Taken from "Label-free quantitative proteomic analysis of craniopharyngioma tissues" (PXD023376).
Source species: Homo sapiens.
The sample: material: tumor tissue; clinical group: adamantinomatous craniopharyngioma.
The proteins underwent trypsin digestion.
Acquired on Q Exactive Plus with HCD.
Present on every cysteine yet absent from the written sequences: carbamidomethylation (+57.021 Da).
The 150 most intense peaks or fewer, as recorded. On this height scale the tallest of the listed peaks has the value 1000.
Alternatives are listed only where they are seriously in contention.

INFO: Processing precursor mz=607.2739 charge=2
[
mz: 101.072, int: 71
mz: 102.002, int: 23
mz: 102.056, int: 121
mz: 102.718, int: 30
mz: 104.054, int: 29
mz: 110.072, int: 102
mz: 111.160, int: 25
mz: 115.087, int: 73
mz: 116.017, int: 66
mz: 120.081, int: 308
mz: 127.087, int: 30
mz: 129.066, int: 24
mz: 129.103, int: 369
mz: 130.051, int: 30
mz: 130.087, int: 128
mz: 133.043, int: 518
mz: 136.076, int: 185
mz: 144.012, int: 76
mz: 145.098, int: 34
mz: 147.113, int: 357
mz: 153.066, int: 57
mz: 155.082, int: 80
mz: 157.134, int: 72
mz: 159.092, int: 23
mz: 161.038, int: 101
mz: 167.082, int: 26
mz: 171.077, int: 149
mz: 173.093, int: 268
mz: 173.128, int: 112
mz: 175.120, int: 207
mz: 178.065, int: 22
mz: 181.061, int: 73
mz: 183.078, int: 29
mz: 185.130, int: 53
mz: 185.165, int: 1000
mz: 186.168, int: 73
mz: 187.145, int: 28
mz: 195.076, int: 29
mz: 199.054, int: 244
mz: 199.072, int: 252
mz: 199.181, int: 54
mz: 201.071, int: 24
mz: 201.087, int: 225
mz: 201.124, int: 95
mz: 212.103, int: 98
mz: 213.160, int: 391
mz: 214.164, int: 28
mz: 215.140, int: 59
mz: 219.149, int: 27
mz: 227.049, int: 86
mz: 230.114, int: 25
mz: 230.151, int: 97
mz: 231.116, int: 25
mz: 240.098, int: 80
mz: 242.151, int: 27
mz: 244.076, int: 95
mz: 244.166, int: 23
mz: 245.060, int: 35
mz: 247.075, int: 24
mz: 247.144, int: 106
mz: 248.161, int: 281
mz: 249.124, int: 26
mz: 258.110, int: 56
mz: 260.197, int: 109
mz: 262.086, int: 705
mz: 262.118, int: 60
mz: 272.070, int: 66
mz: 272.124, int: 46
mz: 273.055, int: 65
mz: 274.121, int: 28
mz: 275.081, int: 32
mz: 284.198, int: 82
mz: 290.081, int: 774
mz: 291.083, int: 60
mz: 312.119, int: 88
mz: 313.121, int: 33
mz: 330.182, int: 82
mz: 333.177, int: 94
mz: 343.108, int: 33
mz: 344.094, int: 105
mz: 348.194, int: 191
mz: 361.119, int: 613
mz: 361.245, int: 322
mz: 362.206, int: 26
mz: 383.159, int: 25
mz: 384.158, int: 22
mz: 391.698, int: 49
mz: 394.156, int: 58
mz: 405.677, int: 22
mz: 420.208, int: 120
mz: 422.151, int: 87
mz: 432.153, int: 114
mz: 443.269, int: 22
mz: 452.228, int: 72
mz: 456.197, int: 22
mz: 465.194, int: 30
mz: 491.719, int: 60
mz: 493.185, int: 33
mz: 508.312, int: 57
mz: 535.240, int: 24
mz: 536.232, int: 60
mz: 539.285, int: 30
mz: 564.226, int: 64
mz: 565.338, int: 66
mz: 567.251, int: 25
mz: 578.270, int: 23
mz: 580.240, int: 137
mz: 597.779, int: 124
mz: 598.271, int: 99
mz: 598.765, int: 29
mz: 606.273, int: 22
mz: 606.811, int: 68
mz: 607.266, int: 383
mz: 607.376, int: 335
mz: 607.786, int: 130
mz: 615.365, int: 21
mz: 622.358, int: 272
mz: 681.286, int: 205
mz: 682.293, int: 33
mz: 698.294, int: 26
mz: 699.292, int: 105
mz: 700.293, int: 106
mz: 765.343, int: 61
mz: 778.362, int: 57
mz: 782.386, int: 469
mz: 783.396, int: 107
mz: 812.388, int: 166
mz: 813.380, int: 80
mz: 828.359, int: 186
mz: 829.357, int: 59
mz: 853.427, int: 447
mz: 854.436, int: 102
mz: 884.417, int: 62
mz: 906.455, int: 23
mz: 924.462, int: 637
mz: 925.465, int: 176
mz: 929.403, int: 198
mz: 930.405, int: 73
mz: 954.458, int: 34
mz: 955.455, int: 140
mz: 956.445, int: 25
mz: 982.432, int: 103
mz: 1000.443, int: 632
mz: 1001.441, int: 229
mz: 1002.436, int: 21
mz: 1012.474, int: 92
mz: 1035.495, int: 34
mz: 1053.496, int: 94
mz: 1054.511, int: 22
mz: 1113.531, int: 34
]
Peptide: CEAACGGFLTK
P(correct): 90%
Modified residues: only the fixed ones
Molecular formula: C50H80N14O17S2
Theoretical neutral mass: 1212.5267 Da
Mass error: +5.4 ppm
Cleavages seen: 10 of 10
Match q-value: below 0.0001
Source protein: Bone morphogenetic protein 1 (BMP1, P13497)
Location: 587-597
Species: Homo sapiens
Measured neutral mass: 1212.533 Da
Peak annotations: 147.113 y1, 248.161 y2, 361.245 y3, 508.312 y4, 565.338 y5, 622.358 y6, 782.386 y7, 391.698 y7 2+, 853.427 y8, 924.462 y9, 1053.496 y10, 290.081 b2, 361.119 b3, 432.153 b4, 129.103 y1-H2O, 130.087 y1-NH3, 230.151 y2-H2O, 906.455 y9-H2O, 1035.495 y10-H2O, 272.070 b2-H2O, 343.108 b3-H2O, 133.043 a1, 262.086 a2, 598.271 precursor-H2O 2+, 598.765 precursor-NH3 2+, 173.093 EA-CO internal, 183.078 EA-H2O internal, 187.145 LT-CO internal, 201.087 EA internal, 215.140 LT internal, 262.118 GGF internal, 272.124 EAA internal, 275.081 CGG internal, 362.206 FLT internal, 422.151 CGGF internal, 102.056 imm E, 120.081 imm F, 291.083 b2 isotope, 783.396 y7 isotope, 854.436 y8 isotope, 925.465 y9 isotope